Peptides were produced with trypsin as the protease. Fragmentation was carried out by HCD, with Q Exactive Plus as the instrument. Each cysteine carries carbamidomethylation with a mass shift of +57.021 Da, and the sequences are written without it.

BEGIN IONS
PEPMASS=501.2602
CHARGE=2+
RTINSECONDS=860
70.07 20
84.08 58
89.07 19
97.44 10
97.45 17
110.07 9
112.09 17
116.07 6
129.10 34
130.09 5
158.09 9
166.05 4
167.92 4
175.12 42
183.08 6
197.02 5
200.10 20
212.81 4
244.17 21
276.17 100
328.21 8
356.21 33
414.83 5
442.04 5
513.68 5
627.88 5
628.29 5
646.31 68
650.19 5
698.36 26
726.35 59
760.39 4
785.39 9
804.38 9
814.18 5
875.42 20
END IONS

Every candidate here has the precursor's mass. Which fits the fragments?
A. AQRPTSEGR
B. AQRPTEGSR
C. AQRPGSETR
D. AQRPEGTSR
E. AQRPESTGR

Option: C; peptide: AQRPGSETR.

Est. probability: 0.90
Ion assignments: {"175.12": "y1+", "276.17": "y2+", "646.31": "y6+", "200.10": "b2+", "356.21": "b3+", "726.35": "b7+", "158.09": "y1-NH3+", "628.29": "y6-H2O+", "785.39": "y7-NH3+", "183.08": "b2-NH3+", "328.21": "a3+", "698.36": "a7+", "70.07": "imm P", "112.09": "imm R-NH3"}